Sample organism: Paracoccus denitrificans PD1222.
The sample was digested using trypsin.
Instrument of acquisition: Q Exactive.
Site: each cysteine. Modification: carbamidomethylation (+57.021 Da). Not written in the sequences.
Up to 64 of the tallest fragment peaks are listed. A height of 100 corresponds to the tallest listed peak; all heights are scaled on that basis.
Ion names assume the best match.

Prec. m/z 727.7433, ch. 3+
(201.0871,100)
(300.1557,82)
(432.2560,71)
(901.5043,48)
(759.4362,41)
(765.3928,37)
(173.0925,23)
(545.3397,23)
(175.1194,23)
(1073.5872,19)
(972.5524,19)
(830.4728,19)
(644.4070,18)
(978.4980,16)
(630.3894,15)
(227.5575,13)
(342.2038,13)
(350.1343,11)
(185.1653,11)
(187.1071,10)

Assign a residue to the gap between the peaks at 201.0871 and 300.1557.
With a residue mass of 99.0684, valine (V) matches the gap of 99.0686.

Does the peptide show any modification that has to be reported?
Modifications to report: none.

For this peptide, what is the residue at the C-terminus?
Arginine, i.e. R.

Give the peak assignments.
175.1194 → y1 +R
432.2560 → y4 +GVT
545.3397 → y5 +L
644.4070 → y6 +V
759.4362 → y7 +D
830.4728 → y8 +A
901.5043 → y9 +A
972.5524 → y10 +A
1073.5872 → y11 +T
201.0871 → b2 +AE
300.1557 → b3 +V
173.0925 → a2
187.1071 → internal-SV
342.2038 → internal-EVI

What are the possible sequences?
AEVIEPLGLSVTAAADVLGVTR
Assignment confidence: 0.99
Other contenders: none in contention

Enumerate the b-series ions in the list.
b2 and b3.